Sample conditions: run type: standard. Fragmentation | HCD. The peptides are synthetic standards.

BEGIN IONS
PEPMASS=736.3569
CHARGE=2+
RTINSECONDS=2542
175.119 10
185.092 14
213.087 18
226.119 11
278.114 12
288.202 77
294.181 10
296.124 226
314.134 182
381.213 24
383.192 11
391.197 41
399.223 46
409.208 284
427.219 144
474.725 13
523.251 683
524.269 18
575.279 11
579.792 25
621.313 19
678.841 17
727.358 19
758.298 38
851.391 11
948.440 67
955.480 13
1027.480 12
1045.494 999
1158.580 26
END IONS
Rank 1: DPTLPPFEGDDLR
Posterior probability: 99%
Formula: C65H98N16O23 | Error: +0.1 ppm | Intensity explained: 94% | Measured neutral mass: 1470.699 Da
Labelled peaks: {"y9": 1045.494, "y9++": 523.251, "b4-H2O": 409.208, "b3-H2O": 296.124, "b3": 314.134, "b4": 427.219, "y2": 288.202, "y8": 948.440, "a4": 399.223, "y10": 1158.580, "y10++": 579.792, "precursor-H2O++": 727.358, "b5": 524.269, "b2": 213.087, "y12++": 678.841, "a2": 185.092, "y8++": 474.725, "y9-H2O": 1027.480, "y7": 851.391, "y5": 575.279, "y1": 175.119}